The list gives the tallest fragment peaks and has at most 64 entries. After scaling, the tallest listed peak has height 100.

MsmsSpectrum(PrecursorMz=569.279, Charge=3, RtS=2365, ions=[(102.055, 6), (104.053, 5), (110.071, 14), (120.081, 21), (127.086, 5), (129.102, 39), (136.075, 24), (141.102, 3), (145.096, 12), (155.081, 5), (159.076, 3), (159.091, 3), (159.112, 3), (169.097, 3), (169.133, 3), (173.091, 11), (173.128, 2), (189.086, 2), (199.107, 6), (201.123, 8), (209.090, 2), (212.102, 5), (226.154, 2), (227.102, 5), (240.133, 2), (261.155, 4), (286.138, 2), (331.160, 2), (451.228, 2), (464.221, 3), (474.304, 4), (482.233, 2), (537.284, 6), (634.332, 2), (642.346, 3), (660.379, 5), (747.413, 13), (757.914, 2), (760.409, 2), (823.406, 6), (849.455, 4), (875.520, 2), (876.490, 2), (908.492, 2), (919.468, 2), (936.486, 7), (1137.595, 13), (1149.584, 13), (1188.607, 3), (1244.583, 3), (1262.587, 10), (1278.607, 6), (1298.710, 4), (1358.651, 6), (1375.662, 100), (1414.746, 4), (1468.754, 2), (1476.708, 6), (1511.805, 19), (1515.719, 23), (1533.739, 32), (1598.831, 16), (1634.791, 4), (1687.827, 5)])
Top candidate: ATGTPENC(cam)KSWSVRI (high, 90%)
Calculated monoisotopic mass: 1704.8254 Da | Matched intensity: 51% | Cleavages seen: 10 of 14 | From protein: Xanthine dehydrogenase/oxidase (Xdh, Q00519) | Residues: 1321-1335 | Residues whose order the peaks leave open: N7-C8, S12-I15
Interpreted peaks:
102.055  immonium E
145.096  a2
155.081  b2-H2O
159.076  TG internal
159.091  immonium W
173.091  b2
199.107  TP internal
209.090  PE-H2O internal
212.102  b3-H2O
227.102  PE internal
331.160  b4
474.304  y4
660.379  y5
747.413  y6
875.520  y7
1149.584  y9
1278.607  y10
1358.651  y11-NH3
1375.662  y11
1476.708  y12
1515.719  y13-H2O
1533.739  y13
1634.791  y14

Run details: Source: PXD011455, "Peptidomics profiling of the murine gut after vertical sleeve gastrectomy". Biological source: Mus musculus. Experimental condition: extract: 80% acetonitrile supernatant, HLB solid phase extraction, reduced and alkylated peptides. A protease was not used on the sample before the peptides were measured. Tandem mass spectra were obtained on Q Exactive.